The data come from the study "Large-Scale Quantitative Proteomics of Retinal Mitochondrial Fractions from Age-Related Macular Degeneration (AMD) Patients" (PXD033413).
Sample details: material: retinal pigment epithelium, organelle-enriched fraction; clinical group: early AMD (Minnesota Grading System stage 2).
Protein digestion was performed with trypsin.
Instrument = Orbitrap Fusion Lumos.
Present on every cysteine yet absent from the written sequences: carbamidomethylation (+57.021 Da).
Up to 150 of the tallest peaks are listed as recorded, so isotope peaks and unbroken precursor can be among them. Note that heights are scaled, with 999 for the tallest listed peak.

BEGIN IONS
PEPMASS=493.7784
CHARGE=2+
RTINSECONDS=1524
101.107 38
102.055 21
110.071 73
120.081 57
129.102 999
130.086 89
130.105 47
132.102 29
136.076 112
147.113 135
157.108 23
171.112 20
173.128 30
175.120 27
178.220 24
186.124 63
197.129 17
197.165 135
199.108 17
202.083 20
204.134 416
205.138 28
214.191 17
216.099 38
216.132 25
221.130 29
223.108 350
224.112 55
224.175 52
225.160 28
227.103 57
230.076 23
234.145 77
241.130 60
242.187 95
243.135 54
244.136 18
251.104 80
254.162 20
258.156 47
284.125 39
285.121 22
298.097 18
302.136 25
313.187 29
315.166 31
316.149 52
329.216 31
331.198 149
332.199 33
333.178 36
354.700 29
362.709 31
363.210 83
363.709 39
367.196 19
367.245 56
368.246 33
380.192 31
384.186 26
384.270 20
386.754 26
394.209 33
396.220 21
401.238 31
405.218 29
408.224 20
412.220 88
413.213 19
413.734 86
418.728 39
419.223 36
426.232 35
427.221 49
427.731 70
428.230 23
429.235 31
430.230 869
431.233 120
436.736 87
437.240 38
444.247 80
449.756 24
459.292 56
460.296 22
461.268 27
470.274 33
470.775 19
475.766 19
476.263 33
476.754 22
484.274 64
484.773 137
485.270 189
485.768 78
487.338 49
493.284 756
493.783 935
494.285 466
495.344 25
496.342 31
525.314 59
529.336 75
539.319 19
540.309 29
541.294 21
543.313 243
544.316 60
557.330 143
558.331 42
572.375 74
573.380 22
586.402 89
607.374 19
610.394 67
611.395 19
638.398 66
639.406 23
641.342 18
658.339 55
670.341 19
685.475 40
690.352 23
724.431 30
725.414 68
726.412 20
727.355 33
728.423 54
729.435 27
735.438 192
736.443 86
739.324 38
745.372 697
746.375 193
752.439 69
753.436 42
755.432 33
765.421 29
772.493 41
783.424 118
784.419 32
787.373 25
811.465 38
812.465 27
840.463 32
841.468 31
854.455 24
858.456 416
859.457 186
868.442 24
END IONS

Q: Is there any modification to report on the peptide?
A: No, nothing to report.

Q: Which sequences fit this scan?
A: KLSDIPEGK
Reliability: secure

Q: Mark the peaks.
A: y1 147.113, y2 204.134, y3 333.178, y4 430.230, y5 543.313, y6 658.339, y7 745.372, y8 858.456, b2 242.187, b3 329.216, b4 444.247, b5 557.330, b7 783.424, y1-H2O 129.102, y1-NH3 130.086, y2-H2O 186.124, y3-H2O 315.166, y3-NH3 316.149, y4-H2O 412.220, y7-H2O 727.355, b2-H2O 224.175, b2-NH3 225.160, b4-H2O 426.232, b4-NH3 427.221, b5-H2O 539.319, b7-H2O 765.421, a1 101.107, a2 214.191, a5 529.336, a7 755.432, precursor-H2O^2+ 484.773, precursor-NH3^2+ 485.270, precursor^2+ 493.783, PE-CO internal 199.108, PE internal 227.103, PEG internal 284.125, LSDI internal 429.235, immonium E 102.055, y1-H2O isotope 130.105, y2 isotope 205.138, y4 isotope 431.233, precursor-NH3^2+ isotope 485.768, precursor^2+ isotope 494.285, y5 isotope 544.316, b5 isotope 558.331, y7 isotope 746.375, y8 isotope 859.457

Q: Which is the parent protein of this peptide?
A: Putative cytochrome b-c1 complex subunit Rieske-like protein 1 (UQCRFS1P1, P0C7P4), residues 164 to 172; the same sequence is also encoded elsewhere (other genes: 1).

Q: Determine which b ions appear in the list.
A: b2, b3, b4, b5 and b7.

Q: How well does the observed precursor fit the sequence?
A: Since the calculated m/z is 493.7795, the error works out to -2.2 ppm.